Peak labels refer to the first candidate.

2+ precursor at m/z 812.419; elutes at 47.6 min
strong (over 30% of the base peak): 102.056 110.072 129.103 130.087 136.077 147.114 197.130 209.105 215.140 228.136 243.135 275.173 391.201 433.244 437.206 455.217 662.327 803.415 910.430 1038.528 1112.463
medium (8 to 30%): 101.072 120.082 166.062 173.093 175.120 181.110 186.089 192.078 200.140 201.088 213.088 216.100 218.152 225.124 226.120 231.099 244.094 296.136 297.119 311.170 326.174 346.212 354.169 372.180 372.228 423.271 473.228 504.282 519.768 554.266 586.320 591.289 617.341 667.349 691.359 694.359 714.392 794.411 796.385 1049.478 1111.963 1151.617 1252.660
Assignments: y(1) = 147.114; y(2) = 218.152; y(3) = 275.173; y(4) = 346.212; y(5) = 433.244; y(6) = 504.282; y(7) = 667.349; y(8) = 796.385; y(9) = 910.430; y(10) = 1038.528; y(10) 2+ = 519.768; y(11) = 1151.617; y(12) = 1252.660; y(13) 2+ = 691.359; b(2) = 243.135; b(3) = 372.180; b(4) = 473.228; b(5) = 586.320; y(1)-H2O = 129.103; y(1)-NH3 = 130.087; y(2)-H2O = 200.140; b(2)-H2O = 225.124; b(3)-H2O = 354.169; b(4)-H2O = 455.217; a(1) = 102.056; a(2) = 215.140; p-H2O 2+ = 803.415; internal ET-H2O = 213.088; internal SAG = 216.100; internal ET = 231.099; internal NE = 244.094; immonium Y = 136.077
Sequence: ELETIKNEYASAGAK
Probability correct: 99%
Not ruled out: n/a
PTMs: none; Molecular formula: C70H114N18O26; Bonds covered: 13 of 14; Species: Candida albicans

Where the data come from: The specimen is from Candida albicans. The study examines how loss of the main mitochondrial RNA-degrading complex (mtEXO) changes the mitochondrial proteome of Candida albicans. Proteins from mitochondria isolated from mutant and control strains were compared by LC-MS/MS. Sample conditions: material: isolated mitochondria; extract: FASP trypsin digest. Peptides were generated by digestion with trypsin. Peptides were fragmented with HCD and the spectra were recorded on LTQ Orbitrap Elite.